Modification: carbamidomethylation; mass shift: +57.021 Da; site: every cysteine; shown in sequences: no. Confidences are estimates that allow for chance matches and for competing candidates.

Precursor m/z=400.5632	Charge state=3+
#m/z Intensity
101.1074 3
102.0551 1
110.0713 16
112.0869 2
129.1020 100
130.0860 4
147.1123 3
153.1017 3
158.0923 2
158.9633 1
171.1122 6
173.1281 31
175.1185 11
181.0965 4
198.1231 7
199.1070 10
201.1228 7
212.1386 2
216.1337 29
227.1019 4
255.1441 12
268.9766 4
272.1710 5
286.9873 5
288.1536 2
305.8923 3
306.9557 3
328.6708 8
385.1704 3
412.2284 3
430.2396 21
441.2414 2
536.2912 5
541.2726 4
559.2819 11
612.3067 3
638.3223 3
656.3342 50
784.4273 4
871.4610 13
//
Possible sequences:
  KSISKPEGTPR | 99%
Modifications: none | Theoretical neutral mass: 1198.6670 Da | Intensity explained: 61% | Backbone bonds with an ion: 9 of 10 | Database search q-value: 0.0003 | Observed mass: 1198.668 Da | Specificity: one end was not made by the enzyme | Residues whose order the peaks leave open: G8-T9
Assigned peaks: y6 (656.3342); int SI-CO (173.1281); b2 (216.1337); y4 (430.2396); y8 (871.4610); y2-NH3 (255.1441); y1 (175.1185); y5 (559.2819); b2-NH3 (199.1070); y6 2+ (328.6708); b2-H2O (198.1231); int SI (201.1228); y10 2+ (536.2912); y2 (272.1710); y5-H2O (541.2726); int PE (227.1019); y7 (784.4273); y6-H2O (638.3223); a1 (101.1074); y4-H2O (412.2284); int PEGT (385.1704); y1-NH3 (158.0923); int SIS (288.1536); imm. R-NH3 (112.0869); imm. E (102.0551)

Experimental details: The sample material stems from Rattus norvegicus. Experimental condition: method: nanoLC-MS/MS, data-dependent acquisition, label-free. Enzyme: trypsin.